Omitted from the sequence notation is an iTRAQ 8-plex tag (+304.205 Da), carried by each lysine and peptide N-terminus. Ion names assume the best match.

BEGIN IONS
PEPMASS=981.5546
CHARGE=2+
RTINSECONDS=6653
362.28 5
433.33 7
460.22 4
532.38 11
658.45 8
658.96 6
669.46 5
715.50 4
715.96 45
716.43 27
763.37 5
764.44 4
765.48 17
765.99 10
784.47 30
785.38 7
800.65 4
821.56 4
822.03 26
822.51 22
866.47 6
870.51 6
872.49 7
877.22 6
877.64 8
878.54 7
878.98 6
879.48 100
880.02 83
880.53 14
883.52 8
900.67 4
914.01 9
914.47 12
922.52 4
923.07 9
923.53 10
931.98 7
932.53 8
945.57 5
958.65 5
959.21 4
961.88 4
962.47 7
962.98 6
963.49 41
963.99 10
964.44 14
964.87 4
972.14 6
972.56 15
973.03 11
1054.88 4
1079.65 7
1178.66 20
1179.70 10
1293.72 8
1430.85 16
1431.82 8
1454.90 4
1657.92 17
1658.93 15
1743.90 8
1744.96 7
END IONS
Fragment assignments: y7 at 1079.65, y8 +V at 1178.66, y9 +D at 1293.72, b1 +G at 362.28, b4 +AVH at 669.46, b5 +D at 784.47, b6 +V at 883.52, b7^2 +K at 658.45, b10^2 +DVL at 822.03, b11^2 +D at 879.48, b12^2 +S at 923.07, b6-NH3 at 866.47, y5 or b3 at 532.38, y10^2 or b8^2 at 715.96, y11^2 or b9^2 at 765.48, y10 or b8 at 1430.85, parent-H2O^2 at 972.56, b5+i at 785.38, y8+i at 1179.70
ID: GAVHDVKDVLDSV (confidence 98%)
Modifications: only the fixed ones | Monoisotopic mass: 1961.1043 Da | Share of listed intensity explained: 43% | Bonds covered: 8 of 12 | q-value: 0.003 | Source protein: Dermcidin (DCD, P81605) | Residues: 97-109 | Peptide ends: one end was not made by the enzyme | Residues the ladder does not order: A2-H4, D8-L10

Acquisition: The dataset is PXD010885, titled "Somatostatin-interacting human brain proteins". Source organism: Homo sapiens. Recorded for this sample: material: brain frontal lobe extract; clinical group: non-dementia postmortem; extract: streptavidin affinity capture eluate with biotinylated somatostatin peptide baits; mixed baits: SST28, SST14, SST14Δ7–10 control. The digesting enzyme was trypsin. The instrument was Orbitrap Fusion ETD, and the fragmentation method was CID. Fragment tolerance: 0.5 m/z.